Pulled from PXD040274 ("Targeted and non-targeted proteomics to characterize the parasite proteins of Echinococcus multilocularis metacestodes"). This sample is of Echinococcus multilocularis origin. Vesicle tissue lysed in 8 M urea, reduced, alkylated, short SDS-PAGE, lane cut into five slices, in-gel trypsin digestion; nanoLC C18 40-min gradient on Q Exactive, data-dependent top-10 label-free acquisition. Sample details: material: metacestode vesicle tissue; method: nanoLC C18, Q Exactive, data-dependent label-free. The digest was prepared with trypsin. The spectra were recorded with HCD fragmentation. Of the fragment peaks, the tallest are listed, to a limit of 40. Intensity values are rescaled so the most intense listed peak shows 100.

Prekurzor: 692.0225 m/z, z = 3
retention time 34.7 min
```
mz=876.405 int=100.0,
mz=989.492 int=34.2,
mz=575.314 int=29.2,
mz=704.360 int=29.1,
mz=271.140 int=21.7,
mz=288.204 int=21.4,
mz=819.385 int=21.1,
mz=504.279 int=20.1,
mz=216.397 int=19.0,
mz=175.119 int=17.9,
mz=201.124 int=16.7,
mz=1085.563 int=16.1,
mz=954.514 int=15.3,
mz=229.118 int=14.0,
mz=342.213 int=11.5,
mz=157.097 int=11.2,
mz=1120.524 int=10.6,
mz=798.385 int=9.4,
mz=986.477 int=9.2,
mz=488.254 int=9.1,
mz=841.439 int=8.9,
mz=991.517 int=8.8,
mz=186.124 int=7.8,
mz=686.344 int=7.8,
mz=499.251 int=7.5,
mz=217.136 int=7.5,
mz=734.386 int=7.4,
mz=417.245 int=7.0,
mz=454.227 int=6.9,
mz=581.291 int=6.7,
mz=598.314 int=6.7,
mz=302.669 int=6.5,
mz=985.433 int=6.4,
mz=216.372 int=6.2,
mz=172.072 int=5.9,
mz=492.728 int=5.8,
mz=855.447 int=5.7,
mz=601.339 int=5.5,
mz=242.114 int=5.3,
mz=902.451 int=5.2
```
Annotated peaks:
y1 +R	175.12
y2 +L	288.20
y3 +E	417.25
y4 +S	504.28
y5 +A	575.31
y6 +E	704.36
y7 +D	819.39
y8 +G	876.41
y9 +I	989.49
y10 +M	1120.52
y16++	902.45
b2 +VG	157.10
b3 +N	271.14
b5 +VE	499.25
b6 +V	598.31
b8 +KD	841.44
b9 +L	954.51
b10 +M	1085.56
b6-NH3	581.29
prec-NH3+++	686.34
internal GN	172.07
internal VE-CO	201.12
internal VE	229.12
internal KDLM	488.25
ID: VGNVEVKDLMIGDEASELR - almost certain
Formula: C87H148N24O32S
Explained intensity: 77%
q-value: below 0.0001
From protein: Actin protein 2 B (EmuJ_000801400, A0A068YDY9)
Taxon: Echinococcus multilocularis